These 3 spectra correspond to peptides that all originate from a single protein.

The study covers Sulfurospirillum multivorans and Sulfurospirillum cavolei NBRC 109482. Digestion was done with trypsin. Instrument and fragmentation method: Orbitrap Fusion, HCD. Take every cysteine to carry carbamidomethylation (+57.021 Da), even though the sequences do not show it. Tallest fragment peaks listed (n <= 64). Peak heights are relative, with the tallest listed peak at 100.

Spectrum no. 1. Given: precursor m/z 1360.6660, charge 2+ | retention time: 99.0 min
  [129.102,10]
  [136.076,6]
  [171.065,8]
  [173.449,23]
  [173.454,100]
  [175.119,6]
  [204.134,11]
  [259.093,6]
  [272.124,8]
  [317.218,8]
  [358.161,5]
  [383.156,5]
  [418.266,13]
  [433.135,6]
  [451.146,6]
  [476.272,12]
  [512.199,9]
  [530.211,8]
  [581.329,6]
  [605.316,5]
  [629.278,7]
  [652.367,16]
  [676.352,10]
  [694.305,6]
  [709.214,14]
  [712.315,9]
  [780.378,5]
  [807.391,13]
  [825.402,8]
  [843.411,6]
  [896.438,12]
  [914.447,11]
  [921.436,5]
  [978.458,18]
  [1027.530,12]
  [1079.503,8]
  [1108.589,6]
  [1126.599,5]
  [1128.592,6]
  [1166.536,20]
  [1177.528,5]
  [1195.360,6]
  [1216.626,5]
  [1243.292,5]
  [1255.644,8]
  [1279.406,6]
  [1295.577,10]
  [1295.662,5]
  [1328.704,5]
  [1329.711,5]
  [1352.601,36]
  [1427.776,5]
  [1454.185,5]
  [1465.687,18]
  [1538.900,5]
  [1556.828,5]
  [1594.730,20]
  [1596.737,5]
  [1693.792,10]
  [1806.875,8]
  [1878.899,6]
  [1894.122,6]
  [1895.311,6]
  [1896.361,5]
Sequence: EEVGDVTLALVELGESTGNMAESLEK, probability 0.99
Matched peaks:
| m/z | ion |
|---|---|
| 476.272 | y4 |
| 605.316 | y5 +E |
| 676.352 | y6 +A |
| 807.391 | y7 +M |
| 921.436 | y8 +N |
| 978.458 | y9 +G |
| 1079.503 | y10 +T |
| 1166.536 | y11 +S |
| 1295.577 | y12 +E |
| 1352.601 | y13 +G |
| 1465.687 | y14 +L |
| 1594.730 | y15 +E |
| 1693.792 | y16 +V |
| 1806.875 | y17 +L |
| 259.093 | b2 +EE |
| 358.161 | b3 +V |
| 530.211 | b5 +GD |
| 629.278 | b6 +V |
| 843.411 | b8 +TL |
| 914.447 | b9 +A |
| 1027.530 | b10 +L |
| 1126.599 | b11 +V |
| 1255.644 | b12 +E |
| 129.102 | y1-18 |
| 512.199 | b5-18 |
| 712.315 | b7-18 |
| 825.402 | b8-18 |
| 896.438 | b9-18 |
| 1108.589 | b11-18 |
| 272.124 | VGD internal |

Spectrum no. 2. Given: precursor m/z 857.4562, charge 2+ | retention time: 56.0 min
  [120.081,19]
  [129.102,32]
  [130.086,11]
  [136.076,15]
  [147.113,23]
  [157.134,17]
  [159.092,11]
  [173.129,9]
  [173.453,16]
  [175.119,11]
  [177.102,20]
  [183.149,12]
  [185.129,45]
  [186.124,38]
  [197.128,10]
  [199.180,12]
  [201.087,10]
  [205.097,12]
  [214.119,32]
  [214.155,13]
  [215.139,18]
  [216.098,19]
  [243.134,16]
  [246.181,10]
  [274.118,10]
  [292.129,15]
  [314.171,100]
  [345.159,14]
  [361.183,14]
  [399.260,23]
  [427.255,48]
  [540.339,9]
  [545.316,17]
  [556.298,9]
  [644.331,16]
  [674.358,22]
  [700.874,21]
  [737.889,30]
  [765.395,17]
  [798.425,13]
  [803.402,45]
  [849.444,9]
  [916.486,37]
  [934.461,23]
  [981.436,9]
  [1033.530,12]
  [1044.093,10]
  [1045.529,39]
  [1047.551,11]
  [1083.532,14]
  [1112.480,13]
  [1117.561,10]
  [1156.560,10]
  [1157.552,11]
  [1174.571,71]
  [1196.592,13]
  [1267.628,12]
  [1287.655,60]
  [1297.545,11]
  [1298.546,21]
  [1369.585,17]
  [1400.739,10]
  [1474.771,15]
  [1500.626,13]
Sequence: LAEILEEIEENRQK, probability 0.99
Matched peaks:
| m/z | ion |
|---|---|
| 147.113 | y1 +K |
| 545.316 | y4 +NRQ |
| 674.358 | y5 +E |
| 803.402 | y6 +E |
| 916.486 | y7 +I |
| 1045.529 | y8 +E |
| 1174.571 | y9 +E |
| 1287.655 | y10 +L |
| 644.331 | y10^2 |
| 1400.739 | y11 +I |
| 700.874 | y11^2 |
| 765.395 | y12^2 +E |
| 185.129 | b2 +LA |
| 314.171 | b3 +E |
| 427.255 | b4 +I |
| 540.339 | b5 +L |
| 798.425 | b7 +EE |
| 129.102 | y1-18 |
| 130.086 | y1-17 |
| 1156.560 | y9-18 |
| 1157.552 | y9-17 |
| 157.134 | a2 |
| 399.260 | a4 |
| 201.087 | AE internal |
| 215.139 | EI-28 internal |
| 243.134 | EI internal |

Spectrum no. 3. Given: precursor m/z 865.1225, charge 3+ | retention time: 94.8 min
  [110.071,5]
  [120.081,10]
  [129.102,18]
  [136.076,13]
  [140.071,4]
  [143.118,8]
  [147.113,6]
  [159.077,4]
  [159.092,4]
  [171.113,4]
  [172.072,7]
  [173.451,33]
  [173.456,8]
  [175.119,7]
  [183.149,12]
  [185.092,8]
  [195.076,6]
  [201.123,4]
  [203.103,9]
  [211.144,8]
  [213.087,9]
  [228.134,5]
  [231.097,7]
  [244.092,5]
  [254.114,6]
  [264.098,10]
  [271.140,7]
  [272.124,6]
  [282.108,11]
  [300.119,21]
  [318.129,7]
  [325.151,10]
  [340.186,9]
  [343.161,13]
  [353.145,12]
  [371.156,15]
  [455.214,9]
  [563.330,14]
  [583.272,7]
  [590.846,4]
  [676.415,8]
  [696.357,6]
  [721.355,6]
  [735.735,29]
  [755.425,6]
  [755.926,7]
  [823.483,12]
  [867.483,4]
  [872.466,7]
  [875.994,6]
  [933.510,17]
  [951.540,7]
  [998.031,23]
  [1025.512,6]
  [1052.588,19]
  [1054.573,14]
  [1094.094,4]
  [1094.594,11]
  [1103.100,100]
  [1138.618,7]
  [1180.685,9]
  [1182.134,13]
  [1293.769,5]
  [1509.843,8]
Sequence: ETSAPLEDQLSELKTQFLGALFR, probability 0.99
Matched peaks:
| m/z | ion |
|---|---|
| 175.119 | y1 +R |
| 563.330 | y5 |
| 676.415 | y6 +L |
| 823.483 | y7 +F |
| 951.540 | y8 +Q |
| 1052.588 | y9 +T |
| 1180.685 | y10 +K |
| 590.846 | y10^2 |
| 1293.769 | y11 +L |
| 1509.843 | y13 +SE |
| 755.425 | y13^2 |
| 875.994 | y15^2 +QL |
| 933.510 | y16^2 +D |
| 998.031 | y17^2 +E |
| 1054.573 | y18^2 +L |
| 1103.100 | y19^2 +P |
| 1138.618 | y20^2 +A |
| 1182.134 | y21^2 +S |
| 231.097 | b2 +ET |
| 318.129 | b3 +S |
| 867.483 | y15-17^2 |
| 1094.094 | y19-18^2 |
| 1094.594 | y19-17^2 |
| 213.087 | b2-18 |
| 300.119 | b3-18 |
| 371.156 | b4-18 |
| 203.103 | a2 |
| 143.118 | LG-28 internal |
| 159.077 | SA internal |
| 171.113 | LG internal |
| 183.149 | PL-28 internal |
| 201.123 | LS internal |
| 211.144 | PL internal |
| 244.092 | DQ internal |
| 340.186 | PLE internal |
| 455.214 | PLED internal |
| 583.272 | PLEDQ internal |
| 696.357 | PLEDQL internal |
| 120.081 | imm(F) |
| 755.926 | y13^2+i |

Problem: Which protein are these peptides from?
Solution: Type II secretion system protein F (SMUL_1488, A0AA86ANL8, Sulfurospirillum multivorans).

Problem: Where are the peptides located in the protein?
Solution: ETSAPLEDQLSELKTQFLGALFR (44-66), EEVGDVTLALVELGESTGNMAESLEK (133-158), LAEILEEIEENRQK (159-172).

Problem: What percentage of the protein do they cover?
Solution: Of the 413 residues in the protein, the peptides cover 63, or 15%.